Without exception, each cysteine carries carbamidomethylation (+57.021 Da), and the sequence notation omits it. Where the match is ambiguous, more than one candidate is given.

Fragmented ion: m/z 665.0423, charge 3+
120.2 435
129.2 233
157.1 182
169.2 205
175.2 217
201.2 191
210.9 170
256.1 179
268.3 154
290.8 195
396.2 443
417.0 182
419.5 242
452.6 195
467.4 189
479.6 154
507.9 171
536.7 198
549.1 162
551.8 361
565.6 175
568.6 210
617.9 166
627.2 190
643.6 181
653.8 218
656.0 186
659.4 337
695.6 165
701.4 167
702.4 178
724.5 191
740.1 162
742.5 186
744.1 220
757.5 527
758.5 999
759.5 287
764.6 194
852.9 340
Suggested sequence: EGINTLLPVAQVGGDLIGAR
ID confidence: fairly high
Alternatives: nothing close
Modified residues: none
Chemical formula: C87H149N25O28
Monoisotopic mass: 1992.1004 Da
Mass error: +2.3 ppm
Intensity explained: 31%
Order not shown by the fragments: E1-T5, L6-V12, G14-A19
Marked peaks:
120.2 435 none
129.2 233 none
157.1 182 y1-H2O
169.2 205 none
175.2 217 y1
201.2 191 none
210.9 170 none
256.1 179 none
268.3 154 none
290.8 195 none
396.2 443 b4-H2O
417.0 182 none
419.5 242 none
452.6 195 none
467.4 189 none
479.6 154 none
507.9 171 none
536.7 198 none
549.1 162 none
551.8 361 none
565.6 175 none
568.6 210 none
617.9 166 none
627.2 190 y13^2 or y6-NH3
643.6 181 none
653.8 218 none
656.0 186 none
659.4 337 prec-H2O^3
695.6 165 none
701.4 167 y7
702.4 178 none
724.5 191 none
740.1 162 y15^2
742.5 186 none
744.1 220 none
757.5 527 none
758.5 999 y8
759.5 287 y8 13C
764.6 194 none
852.9 340 none

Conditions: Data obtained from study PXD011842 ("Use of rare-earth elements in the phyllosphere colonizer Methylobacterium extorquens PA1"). Taxonomy: Methylorubrum extorquens PA1. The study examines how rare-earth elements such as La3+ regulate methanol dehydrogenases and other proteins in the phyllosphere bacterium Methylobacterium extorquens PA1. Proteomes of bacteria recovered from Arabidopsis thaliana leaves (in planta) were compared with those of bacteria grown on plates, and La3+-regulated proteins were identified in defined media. Experimental condition: strain: PA1; material: bacterial cells. The protein sample was treated with trypsin for digestion. Acquired on Orbitrap Fusion with HCD. Low-resolution MS/MS; allow 0.5 m/z on fragment masses.